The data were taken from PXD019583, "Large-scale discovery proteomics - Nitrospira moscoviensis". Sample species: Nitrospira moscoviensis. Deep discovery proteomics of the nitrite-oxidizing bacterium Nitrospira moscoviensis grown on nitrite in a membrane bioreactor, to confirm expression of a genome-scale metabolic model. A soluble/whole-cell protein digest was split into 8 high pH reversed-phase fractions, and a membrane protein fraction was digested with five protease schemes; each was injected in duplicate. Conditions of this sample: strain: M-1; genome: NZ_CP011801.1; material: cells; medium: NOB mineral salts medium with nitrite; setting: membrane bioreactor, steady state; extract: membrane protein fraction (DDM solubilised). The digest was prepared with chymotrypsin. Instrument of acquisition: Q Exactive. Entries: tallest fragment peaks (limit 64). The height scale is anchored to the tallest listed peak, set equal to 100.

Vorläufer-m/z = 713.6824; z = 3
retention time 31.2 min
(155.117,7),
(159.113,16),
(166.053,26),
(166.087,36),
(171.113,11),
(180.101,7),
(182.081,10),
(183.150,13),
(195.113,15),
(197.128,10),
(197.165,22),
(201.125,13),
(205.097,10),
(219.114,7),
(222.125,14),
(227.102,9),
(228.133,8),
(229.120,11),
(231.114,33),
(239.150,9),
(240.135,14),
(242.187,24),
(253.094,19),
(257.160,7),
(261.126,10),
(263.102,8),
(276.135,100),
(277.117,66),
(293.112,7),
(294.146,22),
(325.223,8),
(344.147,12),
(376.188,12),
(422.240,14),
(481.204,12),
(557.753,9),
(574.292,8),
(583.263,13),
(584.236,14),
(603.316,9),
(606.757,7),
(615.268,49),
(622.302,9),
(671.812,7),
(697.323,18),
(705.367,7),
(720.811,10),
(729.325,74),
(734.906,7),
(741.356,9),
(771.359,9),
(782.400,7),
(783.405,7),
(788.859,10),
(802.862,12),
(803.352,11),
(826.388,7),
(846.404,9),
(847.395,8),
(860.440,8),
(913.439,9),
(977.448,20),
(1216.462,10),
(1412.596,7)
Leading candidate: KIM[Oxidation]VDENMHDIDFLKQF (very strong, 99%)
Calculated monoisotopic mass: 2138.0176 Da
Matched intensity: 53%
Bond coverage: 14 of 16
From protein: Putative Nitrite oxidoreductase, alpha subunit (NITMOv2_4538, A0A0K2GJY5)
Termini: one end was not made by the enzyme
Interpreted peaks: 166.087 y1, 195.113 b3²⁺, 242.187 b2, 276.135 y2-H2O, 277.117 y2-NH3, 294.146 y2, 325.223 b3-CH4SO, 344.147 int VDE, 376.188 int IDF, 422.240 y3, 481.204 int HDID, 557.753 b9²⁺, 603.316 b5, 606.757 b10-NH3²⁺, 615.268 b10²⁺, 671.812 b11²⁺, 720.811 b12-NH3²⁺, 729.325 b12²⁺, 802.862 b13²⁺, 826.388 y13²⁺, 846.404 b7, 977.448 b8